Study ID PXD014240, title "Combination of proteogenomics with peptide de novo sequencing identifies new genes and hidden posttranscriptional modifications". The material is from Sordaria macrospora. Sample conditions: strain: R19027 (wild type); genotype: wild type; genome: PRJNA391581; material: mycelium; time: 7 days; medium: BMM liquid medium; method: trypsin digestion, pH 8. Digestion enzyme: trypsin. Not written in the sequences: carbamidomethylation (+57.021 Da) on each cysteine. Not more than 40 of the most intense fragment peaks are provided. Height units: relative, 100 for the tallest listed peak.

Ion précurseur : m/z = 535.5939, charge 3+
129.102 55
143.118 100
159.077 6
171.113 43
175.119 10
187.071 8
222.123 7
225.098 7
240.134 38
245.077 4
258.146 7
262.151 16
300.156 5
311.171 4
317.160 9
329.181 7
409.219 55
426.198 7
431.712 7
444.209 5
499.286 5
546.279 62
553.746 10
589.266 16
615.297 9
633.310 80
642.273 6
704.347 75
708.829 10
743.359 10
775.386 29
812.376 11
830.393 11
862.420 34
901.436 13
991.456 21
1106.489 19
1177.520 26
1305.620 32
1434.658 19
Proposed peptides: {"AVEKADESAASHFSR": "99%"}
Formula: C67H105N21O25 | Calculated monoisotopic mass: 1603.7590 Da | Mass error: +0.5 ppm | Protein: Uncharacterized protein (SMACR_08935, A0A8S8ZPW9) | Location: 535-549 | Taxon: Sordaria macrospora | Stretches of unproven order: A1-V2
Peak annotations:
- a2, 143.12
- int SA, 159.08
- b2, 171.11
- y1, 175.12
- int AD, 187.07
- int SH, 225.10
- int EK-H2O, 240.13
- int DE, 245.08
- int EK, 258.15
- y2, 262.15
- b3, 300.16
- int EKA-H2O, 311.17
- y5^2, 317.16
- int EKA, 329.18
- y3, 409.22
- y8^2, 431.71
- int EKAD, 444.21
- b5, 499.29
- y4, 546.28
- y10^2, 553.75
- y11^2, 589.27
- y5-H2O, 615.30
- y5, 633.31
- y6, 704.35
- y13-H2O^2, 708.83
- b7, 743.36
- y7, 775.39
- b8-H2O, 812.38
- b8, 830.39
- y8, 862.42
- y9, 991.46
- y10, 1106.49
- y11, 1177.52
- y12, 1305.62
- y13, 1434.66